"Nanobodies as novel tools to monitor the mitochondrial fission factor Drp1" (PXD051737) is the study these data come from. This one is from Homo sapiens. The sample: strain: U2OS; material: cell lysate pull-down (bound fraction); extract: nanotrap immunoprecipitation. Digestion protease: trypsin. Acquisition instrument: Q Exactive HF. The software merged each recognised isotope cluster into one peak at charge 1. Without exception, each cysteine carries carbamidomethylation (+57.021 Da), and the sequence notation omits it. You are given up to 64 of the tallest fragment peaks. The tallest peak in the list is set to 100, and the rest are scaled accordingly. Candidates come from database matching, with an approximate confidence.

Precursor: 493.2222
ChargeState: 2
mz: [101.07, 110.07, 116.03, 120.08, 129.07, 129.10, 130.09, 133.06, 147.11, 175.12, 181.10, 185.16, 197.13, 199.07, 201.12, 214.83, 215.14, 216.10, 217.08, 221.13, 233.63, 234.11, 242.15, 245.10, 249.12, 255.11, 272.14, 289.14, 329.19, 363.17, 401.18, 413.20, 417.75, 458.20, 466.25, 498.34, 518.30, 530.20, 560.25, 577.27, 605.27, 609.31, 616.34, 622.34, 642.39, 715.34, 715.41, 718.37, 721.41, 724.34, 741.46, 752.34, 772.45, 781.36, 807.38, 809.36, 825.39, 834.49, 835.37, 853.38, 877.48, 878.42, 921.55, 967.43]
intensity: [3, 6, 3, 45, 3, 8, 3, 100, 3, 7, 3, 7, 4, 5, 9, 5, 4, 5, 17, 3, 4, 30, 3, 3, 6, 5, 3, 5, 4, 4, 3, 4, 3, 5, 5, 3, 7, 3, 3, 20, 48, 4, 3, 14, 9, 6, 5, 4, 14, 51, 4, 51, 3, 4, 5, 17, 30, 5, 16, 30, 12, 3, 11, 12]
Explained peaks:
* 133.06 = y1+
* 234.11 = y2+
* 272.14 = b2+
* 401.18 = b3+
* 458.20 = b4+
* 605.27 = b5+
* 752.34 = b6+
* 853.38 = b7+
* 116.03 = y1-NH3+
* 216.10 = y2-H2O+
* 217.08 = y2-NH3+
* 363.17 = y3-H2O+
* 255.11 = b2-NH3+
* 835.37 = b7-H2O+
* 577.27 = a5+
* 724.34 = a6+
* 825.39 = a7+
* 221.13 = internal FT-CO
* 249.12 = internal FT
* 120.08 = imm F
Peptide call: DREGFFTN
Probability correct: 99%
Other possibilities: nothing close
Modified residues: none
Elemental formula: C43H60N12O15
Calculated monoisotopic mass: 984.4301 Da
Mass error: -0.3 ppm
Share of listed intensity explained: 65%
Bonds covered: 6 of 7
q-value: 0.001
Source protein: Profilin-2 (PFN2, P35080)
Position in protein: 55-62
Protein's organism: Homo sapiens
Observed mass: 984.430 Da
Order not shown by the fragments: D1-R2